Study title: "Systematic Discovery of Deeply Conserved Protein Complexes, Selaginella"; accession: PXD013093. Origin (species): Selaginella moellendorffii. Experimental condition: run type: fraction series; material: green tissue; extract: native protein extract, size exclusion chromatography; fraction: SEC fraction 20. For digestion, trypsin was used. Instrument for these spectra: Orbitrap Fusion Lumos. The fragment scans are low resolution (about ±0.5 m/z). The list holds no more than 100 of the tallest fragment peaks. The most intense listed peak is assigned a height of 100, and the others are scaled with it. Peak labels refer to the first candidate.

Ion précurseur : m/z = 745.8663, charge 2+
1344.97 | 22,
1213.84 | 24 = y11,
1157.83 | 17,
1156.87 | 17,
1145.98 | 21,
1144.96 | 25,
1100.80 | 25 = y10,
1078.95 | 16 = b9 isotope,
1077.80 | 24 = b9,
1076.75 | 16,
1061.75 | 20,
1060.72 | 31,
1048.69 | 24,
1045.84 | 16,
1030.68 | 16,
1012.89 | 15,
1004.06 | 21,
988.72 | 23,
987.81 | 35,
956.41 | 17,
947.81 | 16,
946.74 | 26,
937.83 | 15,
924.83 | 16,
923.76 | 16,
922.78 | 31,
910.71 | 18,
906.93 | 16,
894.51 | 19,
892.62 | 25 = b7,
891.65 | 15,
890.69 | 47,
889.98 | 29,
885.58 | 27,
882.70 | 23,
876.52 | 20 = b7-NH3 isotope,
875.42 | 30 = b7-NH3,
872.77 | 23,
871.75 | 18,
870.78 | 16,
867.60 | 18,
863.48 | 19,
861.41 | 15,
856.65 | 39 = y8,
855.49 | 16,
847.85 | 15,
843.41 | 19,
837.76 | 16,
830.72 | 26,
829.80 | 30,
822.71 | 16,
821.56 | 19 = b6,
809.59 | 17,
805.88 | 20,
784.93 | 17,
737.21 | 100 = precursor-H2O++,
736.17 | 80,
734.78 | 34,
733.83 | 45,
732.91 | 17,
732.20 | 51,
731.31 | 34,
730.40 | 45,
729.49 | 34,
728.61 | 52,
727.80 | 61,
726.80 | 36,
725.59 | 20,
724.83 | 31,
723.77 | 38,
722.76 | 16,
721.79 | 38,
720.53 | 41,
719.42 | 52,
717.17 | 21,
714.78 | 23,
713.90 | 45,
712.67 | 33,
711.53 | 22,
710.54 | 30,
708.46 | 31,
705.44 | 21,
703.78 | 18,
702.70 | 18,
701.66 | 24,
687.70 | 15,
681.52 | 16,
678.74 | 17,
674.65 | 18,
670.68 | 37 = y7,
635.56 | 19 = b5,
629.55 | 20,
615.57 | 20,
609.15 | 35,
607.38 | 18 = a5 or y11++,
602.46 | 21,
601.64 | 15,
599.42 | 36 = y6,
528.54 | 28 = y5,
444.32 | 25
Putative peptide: NYLDEWAANPAVK (98%)
Mods: none
Calculated monoisotopic mass: 1489.7201 Da
Mass error: -1.4 ppm
Share of listed intensity explained: 17%
Bond coverage: 7 of 12
Residues the ladder does not order: N1-Y2, D4-E5, P10-K13